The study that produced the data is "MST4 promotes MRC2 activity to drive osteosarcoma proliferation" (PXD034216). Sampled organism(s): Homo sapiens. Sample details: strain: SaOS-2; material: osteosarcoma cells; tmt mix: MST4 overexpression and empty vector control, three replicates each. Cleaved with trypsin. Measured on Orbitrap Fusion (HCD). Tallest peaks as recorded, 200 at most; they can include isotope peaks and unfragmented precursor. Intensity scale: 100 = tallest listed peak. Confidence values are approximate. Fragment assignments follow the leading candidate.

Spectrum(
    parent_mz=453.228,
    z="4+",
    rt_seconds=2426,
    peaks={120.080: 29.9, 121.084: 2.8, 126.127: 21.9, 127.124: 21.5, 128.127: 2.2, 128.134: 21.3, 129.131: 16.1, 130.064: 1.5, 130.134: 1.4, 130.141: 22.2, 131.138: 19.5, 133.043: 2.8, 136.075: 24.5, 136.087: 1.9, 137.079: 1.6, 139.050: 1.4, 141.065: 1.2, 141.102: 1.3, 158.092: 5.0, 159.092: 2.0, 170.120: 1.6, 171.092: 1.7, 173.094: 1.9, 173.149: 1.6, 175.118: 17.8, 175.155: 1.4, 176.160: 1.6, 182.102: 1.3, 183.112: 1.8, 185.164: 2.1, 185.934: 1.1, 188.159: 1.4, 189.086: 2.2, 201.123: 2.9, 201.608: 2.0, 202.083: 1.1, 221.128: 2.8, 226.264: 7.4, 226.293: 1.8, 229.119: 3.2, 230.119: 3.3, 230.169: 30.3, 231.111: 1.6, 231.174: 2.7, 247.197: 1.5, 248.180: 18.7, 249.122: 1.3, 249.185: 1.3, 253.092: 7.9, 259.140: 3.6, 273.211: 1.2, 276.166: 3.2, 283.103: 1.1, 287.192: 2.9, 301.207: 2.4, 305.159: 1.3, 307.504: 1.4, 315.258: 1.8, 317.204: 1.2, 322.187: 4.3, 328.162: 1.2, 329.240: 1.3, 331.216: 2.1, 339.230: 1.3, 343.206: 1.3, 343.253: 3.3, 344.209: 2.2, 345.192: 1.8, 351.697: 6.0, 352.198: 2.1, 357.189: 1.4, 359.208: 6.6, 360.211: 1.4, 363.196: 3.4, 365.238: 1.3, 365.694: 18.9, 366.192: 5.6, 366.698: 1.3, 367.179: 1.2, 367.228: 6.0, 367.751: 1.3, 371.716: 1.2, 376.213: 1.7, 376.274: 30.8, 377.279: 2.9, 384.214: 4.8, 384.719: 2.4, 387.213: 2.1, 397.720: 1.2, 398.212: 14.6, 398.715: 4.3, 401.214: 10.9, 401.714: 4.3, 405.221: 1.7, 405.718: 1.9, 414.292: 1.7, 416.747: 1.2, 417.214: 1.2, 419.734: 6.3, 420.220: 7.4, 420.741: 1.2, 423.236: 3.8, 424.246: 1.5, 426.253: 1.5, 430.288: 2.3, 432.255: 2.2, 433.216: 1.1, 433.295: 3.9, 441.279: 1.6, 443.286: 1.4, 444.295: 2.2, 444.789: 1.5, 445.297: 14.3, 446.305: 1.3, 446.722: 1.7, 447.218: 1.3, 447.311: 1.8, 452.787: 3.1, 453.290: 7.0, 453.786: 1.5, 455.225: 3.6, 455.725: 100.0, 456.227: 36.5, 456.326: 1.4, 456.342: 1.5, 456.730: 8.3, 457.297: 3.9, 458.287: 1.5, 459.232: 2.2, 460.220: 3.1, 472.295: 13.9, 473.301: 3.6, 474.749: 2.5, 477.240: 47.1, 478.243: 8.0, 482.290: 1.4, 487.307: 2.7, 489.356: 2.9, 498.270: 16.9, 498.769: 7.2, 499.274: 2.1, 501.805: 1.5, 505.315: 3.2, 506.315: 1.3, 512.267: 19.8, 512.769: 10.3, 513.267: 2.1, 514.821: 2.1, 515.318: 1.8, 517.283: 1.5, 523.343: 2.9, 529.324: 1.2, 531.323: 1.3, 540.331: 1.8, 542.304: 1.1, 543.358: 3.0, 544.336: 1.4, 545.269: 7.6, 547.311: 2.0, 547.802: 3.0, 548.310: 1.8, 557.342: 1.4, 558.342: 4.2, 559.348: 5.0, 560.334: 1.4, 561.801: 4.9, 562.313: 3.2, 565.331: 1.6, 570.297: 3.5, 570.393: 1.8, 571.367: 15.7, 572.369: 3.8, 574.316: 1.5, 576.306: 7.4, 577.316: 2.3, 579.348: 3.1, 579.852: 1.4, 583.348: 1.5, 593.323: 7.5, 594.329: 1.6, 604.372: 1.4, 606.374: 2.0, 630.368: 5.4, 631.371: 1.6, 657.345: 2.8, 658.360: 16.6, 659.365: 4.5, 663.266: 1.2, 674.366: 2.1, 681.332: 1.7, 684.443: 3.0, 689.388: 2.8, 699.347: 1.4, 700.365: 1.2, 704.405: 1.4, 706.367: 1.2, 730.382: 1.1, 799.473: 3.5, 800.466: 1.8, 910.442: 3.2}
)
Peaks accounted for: {"175.118": "y1+ +R", "322.187": "y2+ +F", "423.236": "y3+ +T", "570.297": "y4+ +F", "699.347": "y5+ +E", "367.228": "b1+ +(+229.16)-H", "593.323": "b3+ +PE", "730.382": "b4+ +H", "365.694": "b4++", "401.214": "b5++ +A", "474.749": "b6++ +F", "158.092": "y1-NH3+", "305.159": "y2-NH3+", "405.221": "y3-H2O+", "681.332": "y5-H2O+", "339.230": "a1+", "565.331": "a3+", "120.080": "F immonium", "136.075": "Y immonium", "230.169": "cleaved tag", "126.127": "reporter", "127.124": "reporter", "128.127": "reporter", "128.134": "reporter", "129.131": "reporter", "130.134": "reporter", "130.141": "reporter", "131.138": "reporter", "121.084": "F immonium 13C", "137.079": "Y immonium 13C", "231.174": "cleaved tag 13C", "366.192": "b4++ 13C", "366.698": "b4++ 13C2", "401.714": "b5++ 13C", "594.329": "b3+ 13C"}
Peptide call: (+229.16)-HPEHAFYEFTFR (99%)
Mods: a TMT 6/10/11-plex tag on the N-terminus; Chemical formula: C84[13C]4H117N20[15N]O21; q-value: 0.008; Residues whose order the peaks leave open: P2-E3